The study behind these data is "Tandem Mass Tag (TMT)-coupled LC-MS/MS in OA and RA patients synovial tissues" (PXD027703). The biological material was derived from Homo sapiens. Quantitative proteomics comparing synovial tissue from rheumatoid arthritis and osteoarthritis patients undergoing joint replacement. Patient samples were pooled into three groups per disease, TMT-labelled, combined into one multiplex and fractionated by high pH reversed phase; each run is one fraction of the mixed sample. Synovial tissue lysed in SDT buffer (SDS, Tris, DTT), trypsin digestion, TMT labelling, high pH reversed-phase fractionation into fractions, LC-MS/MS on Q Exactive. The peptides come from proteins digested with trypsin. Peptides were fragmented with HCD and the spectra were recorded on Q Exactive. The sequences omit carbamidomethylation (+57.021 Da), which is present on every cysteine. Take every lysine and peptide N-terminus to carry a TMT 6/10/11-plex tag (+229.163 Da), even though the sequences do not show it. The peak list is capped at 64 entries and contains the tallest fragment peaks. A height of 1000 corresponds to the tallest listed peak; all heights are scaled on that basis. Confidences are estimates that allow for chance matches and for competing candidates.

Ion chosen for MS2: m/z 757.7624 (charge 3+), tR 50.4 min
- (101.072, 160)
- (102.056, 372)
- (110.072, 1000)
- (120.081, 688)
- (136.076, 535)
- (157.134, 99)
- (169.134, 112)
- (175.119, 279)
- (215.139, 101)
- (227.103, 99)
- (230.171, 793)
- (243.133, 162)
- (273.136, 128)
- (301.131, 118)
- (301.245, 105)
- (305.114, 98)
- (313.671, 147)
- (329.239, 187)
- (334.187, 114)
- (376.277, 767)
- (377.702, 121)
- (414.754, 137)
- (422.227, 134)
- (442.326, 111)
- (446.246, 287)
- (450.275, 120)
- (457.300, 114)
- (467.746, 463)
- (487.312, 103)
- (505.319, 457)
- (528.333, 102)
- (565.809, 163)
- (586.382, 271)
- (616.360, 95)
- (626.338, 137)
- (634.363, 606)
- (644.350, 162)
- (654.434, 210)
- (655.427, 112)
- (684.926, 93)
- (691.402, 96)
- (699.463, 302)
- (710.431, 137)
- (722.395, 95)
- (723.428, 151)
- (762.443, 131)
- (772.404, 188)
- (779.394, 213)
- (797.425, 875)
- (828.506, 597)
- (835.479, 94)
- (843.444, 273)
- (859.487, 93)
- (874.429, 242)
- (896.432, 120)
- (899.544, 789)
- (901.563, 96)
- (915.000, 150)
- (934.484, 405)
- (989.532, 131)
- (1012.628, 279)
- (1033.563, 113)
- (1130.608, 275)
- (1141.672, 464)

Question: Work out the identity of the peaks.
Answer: [(376.277, "y1 +K"), (505.319, "y2 +E"), (634.363, "y3 +E"), (797.425, "y4 +Y"), (934.484, "y5 +H"), (467.746, "y5++"), (1033.563, "y6 +V"), (1130.608, "y7 +P"), (565.809, "y7++"), (722.395, "y10++ +ALE"), (843.444, "y12++ +LE"), (329.239, "b1 +V"), (442.326, "b2 +L"), (586.382, "b4 +GS"), (699.463, "b5 +L"), (828.506, "b6 +E"), (899.544, "b7 +A"), (1012.628, "b8 +L"), (1141.672, "b9 +E"), (487.312, "y2-H2O"), (616.360, "y3-H2O"), (301.245, "a1"), (215.139, "LE-CO internal"), (227.103, "EP internal"), (243.133, "LE internal"), (273.136, "HY-CO internal"), (301.131, "HY internal"), (334.187, "PVH internal"), (102.056, "immonium E"), (110.072, "immonium H"), (136.076, "immonium Y"), (230.171, "whole tag")]

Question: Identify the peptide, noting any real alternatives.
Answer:
1. VLGSLEALEPVHYEEK (confidence 99%)

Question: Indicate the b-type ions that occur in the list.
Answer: b1, b2, b4, b5, b6, b7, b8 and b9.

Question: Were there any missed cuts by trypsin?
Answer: No site was missed.

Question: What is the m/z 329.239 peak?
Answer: For m/z 329.239, the assignment is b1: the first residue (V), charge 1+.